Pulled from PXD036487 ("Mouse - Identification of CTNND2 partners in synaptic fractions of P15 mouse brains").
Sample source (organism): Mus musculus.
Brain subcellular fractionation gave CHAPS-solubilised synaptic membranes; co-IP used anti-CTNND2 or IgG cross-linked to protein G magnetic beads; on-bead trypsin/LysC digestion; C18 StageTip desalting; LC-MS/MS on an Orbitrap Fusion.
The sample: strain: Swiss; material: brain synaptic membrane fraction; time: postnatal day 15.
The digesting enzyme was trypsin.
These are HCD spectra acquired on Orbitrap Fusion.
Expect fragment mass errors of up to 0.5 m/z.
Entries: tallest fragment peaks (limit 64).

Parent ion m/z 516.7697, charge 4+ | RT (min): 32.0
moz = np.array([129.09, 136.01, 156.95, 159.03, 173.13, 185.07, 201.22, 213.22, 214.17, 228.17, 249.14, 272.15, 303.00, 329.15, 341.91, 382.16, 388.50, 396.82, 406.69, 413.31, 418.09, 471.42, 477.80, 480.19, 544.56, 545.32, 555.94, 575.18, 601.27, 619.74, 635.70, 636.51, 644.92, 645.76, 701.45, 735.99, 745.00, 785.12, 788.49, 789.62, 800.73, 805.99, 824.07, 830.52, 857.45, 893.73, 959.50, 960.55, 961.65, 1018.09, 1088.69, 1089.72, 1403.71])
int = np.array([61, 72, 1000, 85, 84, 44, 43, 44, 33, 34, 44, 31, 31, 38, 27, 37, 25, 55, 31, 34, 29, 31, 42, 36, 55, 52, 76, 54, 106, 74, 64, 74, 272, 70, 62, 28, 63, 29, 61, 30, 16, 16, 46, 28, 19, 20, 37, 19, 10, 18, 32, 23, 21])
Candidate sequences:
#1 ASSGDASSLSIEETNKLRAK - 99%
Modified residues: none | Chemical formula: C84H146N26O34 | Calculated monoisotopic mass: 2063.0495 Da | Precursor error: +0.1 ppm | Cleavages seen: 9 of 19 | Protein match: U4/U6.U5 tri-snRNP-associated protein 1 (Sart1, Q9Z315) | Location: 110-129 | Protein's organism: Mus musculus | Measured neutral mass: 2063.050 Da | Residues the ladder does not order: A1-S2, S3-G4, S10-I11, T14-K20
Peak annotations: 129.09: y1-H2O, 159.03: b2, 201.22: y2-NH3, 228.17: b3-H2O, 303.00: b4, 418.09: b5, 601.27: y10(2+) or y17-H2O(3+), 644.92: y11(2+), 701.45: y12(2+), 735.99: y13-H2O(2+), 745.00: y13(2+), 788.49: y14(2+), 824.07: y15(2+), 830.52: y7, 1088.69: y9, 1089.72: y9 isotope